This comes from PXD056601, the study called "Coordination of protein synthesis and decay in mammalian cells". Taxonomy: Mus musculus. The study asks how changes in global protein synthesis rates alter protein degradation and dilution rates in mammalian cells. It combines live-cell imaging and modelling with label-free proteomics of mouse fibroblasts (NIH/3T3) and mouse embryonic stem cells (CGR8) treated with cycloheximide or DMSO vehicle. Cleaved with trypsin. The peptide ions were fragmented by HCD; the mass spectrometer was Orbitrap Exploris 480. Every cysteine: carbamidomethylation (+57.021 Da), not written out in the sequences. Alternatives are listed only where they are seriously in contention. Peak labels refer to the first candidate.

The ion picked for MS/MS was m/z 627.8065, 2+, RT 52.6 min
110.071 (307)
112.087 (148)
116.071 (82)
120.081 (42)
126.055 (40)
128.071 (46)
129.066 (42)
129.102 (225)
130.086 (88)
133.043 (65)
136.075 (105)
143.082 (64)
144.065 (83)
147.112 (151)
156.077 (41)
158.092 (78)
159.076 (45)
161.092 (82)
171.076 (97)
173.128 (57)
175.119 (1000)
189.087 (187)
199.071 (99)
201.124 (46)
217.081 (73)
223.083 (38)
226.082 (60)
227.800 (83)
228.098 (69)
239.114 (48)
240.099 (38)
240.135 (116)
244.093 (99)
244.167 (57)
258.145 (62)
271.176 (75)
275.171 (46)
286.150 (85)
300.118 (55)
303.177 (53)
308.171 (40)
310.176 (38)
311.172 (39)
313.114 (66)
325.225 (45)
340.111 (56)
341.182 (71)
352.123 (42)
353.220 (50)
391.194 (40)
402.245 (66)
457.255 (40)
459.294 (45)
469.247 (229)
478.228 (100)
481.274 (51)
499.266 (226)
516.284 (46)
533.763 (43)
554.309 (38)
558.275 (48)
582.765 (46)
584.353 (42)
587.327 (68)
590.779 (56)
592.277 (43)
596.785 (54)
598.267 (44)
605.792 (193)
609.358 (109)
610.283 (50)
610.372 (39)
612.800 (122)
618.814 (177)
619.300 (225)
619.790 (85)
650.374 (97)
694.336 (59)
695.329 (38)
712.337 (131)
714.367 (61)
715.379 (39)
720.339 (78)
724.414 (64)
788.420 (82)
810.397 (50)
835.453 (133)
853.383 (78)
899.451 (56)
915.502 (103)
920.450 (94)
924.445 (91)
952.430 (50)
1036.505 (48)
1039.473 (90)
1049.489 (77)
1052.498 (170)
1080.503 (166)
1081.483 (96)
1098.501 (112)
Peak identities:
112.087  immonium R-NH3
158.092  y1-NH3
161.092  a2
171.076  b2-H2O
175.119  y1
189.087  b2
286.150  y2-NH3
303.177  y2
340.111  b3
402.245  y3
499.266  y4-NH3
516.284  y4
533.763  y9 2+
587.327  y5
619.300  parent-NH3 2+
715.379  y6
853.383  b8
915.502  y8
924.445  a9
952.430  b9
1049.489  y9-NH3
1052.498  a10
1080.503  b10
Putative IDs:
1. STESLQANVQR and a sodium ion in place of a proton (+21.982 Da), position not fixed by the fragments - highly likely
From protein: Large ribosomal subunit protein eL13 (Rpl13, P47963)